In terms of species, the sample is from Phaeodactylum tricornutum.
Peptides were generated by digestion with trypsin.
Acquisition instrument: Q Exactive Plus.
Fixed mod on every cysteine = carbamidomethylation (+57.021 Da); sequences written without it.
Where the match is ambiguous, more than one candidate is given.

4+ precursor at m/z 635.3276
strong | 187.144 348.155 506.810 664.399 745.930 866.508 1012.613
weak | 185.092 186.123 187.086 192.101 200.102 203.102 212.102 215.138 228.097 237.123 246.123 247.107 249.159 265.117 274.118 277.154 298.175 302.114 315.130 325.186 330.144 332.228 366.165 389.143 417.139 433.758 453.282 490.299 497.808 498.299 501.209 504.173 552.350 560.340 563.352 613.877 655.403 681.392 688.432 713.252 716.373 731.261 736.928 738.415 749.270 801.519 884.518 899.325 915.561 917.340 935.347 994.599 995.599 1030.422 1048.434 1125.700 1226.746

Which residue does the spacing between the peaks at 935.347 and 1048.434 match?
Peak-to-peak difference 113.087; matches leucine or isoleucine (L/I), residue mass 113.084.

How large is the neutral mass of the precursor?
Computed: 2537.281 Da. Method: (m/z − 1.00728) × 4.

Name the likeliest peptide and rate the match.
SGTSWDDWLYTTLPNLKVEGKK (prob. 99%)

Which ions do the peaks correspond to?
332.23 [y3]; 560.34 [y5]; 688.43 [y6]; 801.52 [y7]; 915.56 [y8]; 1012.61 [y9]; 506.81 [y9++]; 1125.70 [y10]; 563.35 [y10++]; 1226.75 [y11]; 613.88 [y11++]; 664.40 [y12++]; 745.93 [y13++]; 749.27 [b7]; 935.35 [b8]; 1048.43 [b9]; 994.60 [y9-H2O]; 497.81 [y9-H2O++]; 498.30 [y9-NH3++]; 736.93 [y13-H2O++]; 228.10 [b3-H2O]; 315.13 [b4-H2O]; 501.21 [b5-H2O]; 731.26 [b7-H2O]; 917.34 [b8-H2O]; 1030.42 [b9-H2O]; 185.09 [internal TT-H2O]; 186.12 [internal GK]; 187.14 [internal TL-CO]; 203.10 [internal TT]; 212.10 [internal PN]; 215.14 [internal TL]; 237.12 [internal YT-CO]; 246.12 [internal SW-CO]; 247.11 [internal YT-H2O]; 249.16 [internal LY-CO]; 265.12 [internal YT]; 274.12 [internal SW]; 277.15 [internal LY]; 302.11 [internal WD]; 325.19 [internal LPN]; 348.16 [internal YTT-H2O]; 366.17 [internal YTT]; 389.14 [internal SWD]; 417.14 [internal WDD]; 453.28 [internal PNLK]; 504.17 [internal SWDD]; 552.35 [internal PNLKV]; 681.39 [internal PNLKVE]; 995.60 [y9-H2O isotope]

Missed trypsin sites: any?
Number missed: 2, directly after K17 and K21.

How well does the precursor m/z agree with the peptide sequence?
Error +0.4 ppm vs. calculated m/z 635.3273.